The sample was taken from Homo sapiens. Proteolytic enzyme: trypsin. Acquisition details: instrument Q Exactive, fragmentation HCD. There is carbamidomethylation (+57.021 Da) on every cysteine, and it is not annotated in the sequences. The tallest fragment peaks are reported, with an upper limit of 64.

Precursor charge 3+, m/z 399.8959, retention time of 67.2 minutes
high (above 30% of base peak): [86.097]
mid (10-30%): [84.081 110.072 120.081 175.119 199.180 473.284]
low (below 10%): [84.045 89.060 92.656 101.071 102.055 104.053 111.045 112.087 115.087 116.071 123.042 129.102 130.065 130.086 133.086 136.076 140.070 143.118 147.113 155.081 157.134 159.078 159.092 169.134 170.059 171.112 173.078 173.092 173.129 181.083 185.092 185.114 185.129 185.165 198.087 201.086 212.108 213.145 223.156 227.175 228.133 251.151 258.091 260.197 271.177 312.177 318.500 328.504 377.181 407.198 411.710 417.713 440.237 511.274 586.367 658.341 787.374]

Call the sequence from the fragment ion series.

For precursor m/z 399.8959 and charge 3+: neutral mass 1196.666 Da.

y ladder, read from the C-terminal end, beginning with water plus a proton (19.018):
y1 175.119: +156.101 = R
y2 312.177: +137.058 = H
y3 440.237: +128.060 = Q
y4 511.274: +71.037 = A
y5 658.341: +147.067 = F
y6 787.374: +129.033 = E
Taking the last y ion from MH+ leaves 410.30 = a gap, left open

The steps fix [gap 410.30]EFAQHR, where a mass stands for residues that they leave open.

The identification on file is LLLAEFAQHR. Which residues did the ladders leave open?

410.30 Da is LLLA, whose residues add up to 410.289.
Its calculated mass is 1196.667 Da, and the precursor gives 1196.666.

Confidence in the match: almost certain
Identified fragments: immonium E-H2O = 84.045, immonium L/I = 86.097, immonium Q = 101.071, immonium E = 102.055, immonium H = 110.072, immonium R-NH3 = 112.087, immonium F = 120.081, int(LA-CO) = 157.134, int(AE-CO) = 173.092, y1 = 175.119, int(LA) = 185.129, a2 = 199.180, int(AE) = 201.086, y3-NH3++ = 212.108, b2 = 227.175, y2 = 312.177, y3 = 440.237, y4 = 511.274, y5 = 658.341, y6 = 787.374